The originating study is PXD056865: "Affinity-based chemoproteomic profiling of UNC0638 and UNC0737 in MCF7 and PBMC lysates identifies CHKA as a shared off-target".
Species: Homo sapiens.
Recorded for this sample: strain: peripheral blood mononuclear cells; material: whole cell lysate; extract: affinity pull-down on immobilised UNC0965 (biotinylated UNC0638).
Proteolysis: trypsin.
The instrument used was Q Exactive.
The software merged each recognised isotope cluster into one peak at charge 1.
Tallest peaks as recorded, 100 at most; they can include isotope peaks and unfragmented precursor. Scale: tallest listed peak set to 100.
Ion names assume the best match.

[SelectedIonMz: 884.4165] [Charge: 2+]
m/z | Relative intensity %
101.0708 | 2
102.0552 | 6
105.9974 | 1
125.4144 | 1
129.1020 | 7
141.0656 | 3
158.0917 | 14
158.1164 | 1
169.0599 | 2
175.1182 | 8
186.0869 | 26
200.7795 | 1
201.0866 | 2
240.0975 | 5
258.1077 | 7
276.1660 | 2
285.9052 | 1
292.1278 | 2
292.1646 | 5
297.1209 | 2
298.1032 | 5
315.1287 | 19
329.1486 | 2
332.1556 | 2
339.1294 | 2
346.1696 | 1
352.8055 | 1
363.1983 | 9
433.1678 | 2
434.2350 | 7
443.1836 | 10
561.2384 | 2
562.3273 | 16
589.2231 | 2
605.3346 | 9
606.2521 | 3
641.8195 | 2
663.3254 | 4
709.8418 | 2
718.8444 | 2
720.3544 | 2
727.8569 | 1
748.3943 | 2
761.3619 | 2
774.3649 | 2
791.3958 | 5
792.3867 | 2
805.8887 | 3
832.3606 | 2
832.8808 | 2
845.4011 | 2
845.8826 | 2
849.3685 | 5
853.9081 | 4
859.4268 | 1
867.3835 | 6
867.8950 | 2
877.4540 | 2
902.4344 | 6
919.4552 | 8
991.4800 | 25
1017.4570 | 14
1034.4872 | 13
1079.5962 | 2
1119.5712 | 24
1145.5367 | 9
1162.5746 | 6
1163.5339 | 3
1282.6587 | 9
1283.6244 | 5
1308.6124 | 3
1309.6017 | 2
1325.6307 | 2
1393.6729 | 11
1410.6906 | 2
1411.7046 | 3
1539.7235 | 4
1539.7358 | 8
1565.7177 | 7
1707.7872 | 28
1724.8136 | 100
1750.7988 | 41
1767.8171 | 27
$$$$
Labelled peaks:
immonium Q 101.0708
immonium E 102.0552
a2 158.0917
b2-NH3 169.0599
y1 175.1182
b2 186.0869
y2 276.1660
b3-H2O 297.1209
b3-NH3 298.1032
b3 315.1287
y3-NH3 346.1696
y3 363.1983
y4 434.2350
b4 443.1836
b5-NH3 589.2231
y5 605.3346
b5 606.2521
y11²⁺ 663.3254
y12-NH3²⁺ 718.8444
y6 720.3544
y7-NH3 774.3649
y7 791.3958
b7 849.3685
y8-NH3 902.4344
y8 919.4552
y9-NH3 1017.4570
y9 1034.4872
y10-NH3 1145.5367
y10 1162.5746
y11-NH3 1308.6124
y11 1325.6307
y13-NH3 1565.7177
p 1767.8171
Top hit: NAEQYKDQADK[+43.0058]ASTR
How sure: 90%
Elemental formula: C71H114N24O29; Backbone bonds with an ion: 13 of 14; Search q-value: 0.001; Protein: Myosin-9 (MYH9, P35579); Observed mass: 1766.818 Da